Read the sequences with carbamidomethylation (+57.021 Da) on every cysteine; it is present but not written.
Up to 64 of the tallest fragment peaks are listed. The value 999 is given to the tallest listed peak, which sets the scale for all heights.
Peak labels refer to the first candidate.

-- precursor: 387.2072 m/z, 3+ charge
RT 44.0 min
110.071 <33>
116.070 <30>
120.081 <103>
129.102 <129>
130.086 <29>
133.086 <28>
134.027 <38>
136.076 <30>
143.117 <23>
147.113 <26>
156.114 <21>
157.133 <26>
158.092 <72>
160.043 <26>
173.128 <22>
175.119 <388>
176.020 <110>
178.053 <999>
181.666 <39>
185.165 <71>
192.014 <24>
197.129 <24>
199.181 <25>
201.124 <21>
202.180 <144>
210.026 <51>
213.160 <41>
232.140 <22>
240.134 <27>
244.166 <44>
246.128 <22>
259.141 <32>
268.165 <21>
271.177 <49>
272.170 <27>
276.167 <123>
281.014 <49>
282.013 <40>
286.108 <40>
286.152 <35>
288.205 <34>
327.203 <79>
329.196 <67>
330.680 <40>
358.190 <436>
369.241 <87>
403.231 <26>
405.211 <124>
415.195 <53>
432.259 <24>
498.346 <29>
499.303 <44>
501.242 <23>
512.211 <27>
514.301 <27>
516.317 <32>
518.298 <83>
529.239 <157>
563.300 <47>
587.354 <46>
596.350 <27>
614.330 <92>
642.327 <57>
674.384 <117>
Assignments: 158.092: y1-17, 175.119: y1, 259.141: y2-17, 276.167: y2, 286.152: b2, 405.211: y3, 415.195: b3, 501.242: a4, 512.211: b4-17, 518.298: y4, 529.239: b4, 614.330: a5, 642.327: b5
Assignment: REENLLETR
Certainty: secure
Modifications: none | Formula: C47H82N16O18 | Calculated mass: 1158.5993 Da | Error: +0.4 ppm | Bond coverage: 7 of 8 | Protein: ABC transporter ATP-binding/permease protein Rv1747 (Rv1747, O65934) | Protein positions: 307-315 | Organism: Mycobacterium tuberculosis

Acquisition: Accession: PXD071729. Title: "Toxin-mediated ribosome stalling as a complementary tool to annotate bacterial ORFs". The sample was obtained from Mycobacterium tuberculosis H37Rv. The proteins had been digested by trypsin. Run on Orbitrap Eclipse.